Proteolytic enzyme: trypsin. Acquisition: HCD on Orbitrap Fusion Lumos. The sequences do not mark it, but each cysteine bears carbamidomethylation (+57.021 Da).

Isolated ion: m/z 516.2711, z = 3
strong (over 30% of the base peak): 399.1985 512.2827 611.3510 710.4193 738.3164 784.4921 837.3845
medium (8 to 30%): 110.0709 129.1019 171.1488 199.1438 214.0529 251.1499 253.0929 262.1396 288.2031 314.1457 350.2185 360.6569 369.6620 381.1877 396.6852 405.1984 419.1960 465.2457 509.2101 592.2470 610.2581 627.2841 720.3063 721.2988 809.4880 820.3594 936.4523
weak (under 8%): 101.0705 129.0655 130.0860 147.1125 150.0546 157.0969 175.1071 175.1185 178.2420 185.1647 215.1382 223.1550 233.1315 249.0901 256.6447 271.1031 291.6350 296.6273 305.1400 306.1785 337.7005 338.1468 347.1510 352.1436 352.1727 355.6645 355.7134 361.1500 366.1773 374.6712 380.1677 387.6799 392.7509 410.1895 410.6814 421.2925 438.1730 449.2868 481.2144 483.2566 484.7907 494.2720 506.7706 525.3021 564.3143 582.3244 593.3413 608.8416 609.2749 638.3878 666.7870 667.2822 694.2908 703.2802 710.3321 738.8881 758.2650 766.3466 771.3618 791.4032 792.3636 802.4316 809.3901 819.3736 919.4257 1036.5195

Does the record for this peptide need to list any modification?
No.

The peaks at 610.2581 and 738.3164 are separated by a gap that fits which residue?
It works out to 128.0583, which fits glutamine (Q) (residue mass 128.0586).

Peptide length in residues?
Peptide length = 14 residues.

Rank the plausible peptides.
AGNHETQVVVLHDK, probability 99%

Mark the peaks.
611.35 y5
710.42 y6
738.32 b7
399.20 y3
837.38 b8
512.28 y4
809.49 y7
369.66 b7^2
253.09 internal HD
129.10 y1-18
610.26 b6
509.21 b5
720.31 b7-18
110.07 H immonium
350.22 internal VLH
820.36 b8-17
262.14 y2
171.15 internal VV-28
251.15 internal LH
419.20 b8^2
592.25 b6-18
360.66 b7-18^2
936.45 b9
465.25 internal VLHD
381.19 y3-18
199.14 internal VV
355.71 y6^2
366.18 internal LHD
147.11 y1
306.18 y5^2
296.63 b6-18^2
809.39 a8
380.17 b4
449.29 internal VVLH
361.15 b7-17^2
819.37 b8-18
101.07 a2
919.43 b9-17
494.27 y4-18
481.21 a5
352.17 a4
129.07 b2
130.09 y1-17
256.64 y4^2
593.34 y5-18
410.19 b8-18^2
223.16 internal LH-28
438.17 internal GNHE
410.68 b8-17^2

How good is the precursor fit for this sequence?
The calculated m/z equals 516.2706; accordingly, the error equals +1.0 ppm.

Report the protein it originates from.
Uncharacterized protein (CUB97_03205, A0A2G9IE17), residues 62 to 75 (not unique: other genes encoding it, 11).

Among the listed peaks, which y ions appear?
y1, y2, y3, y4, y5, y6 and y7.

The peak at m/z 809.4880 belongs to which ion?
m/z 809.4880 is assigned as y7, that is, the last 7 residues (VVVLHDK), charge 1+.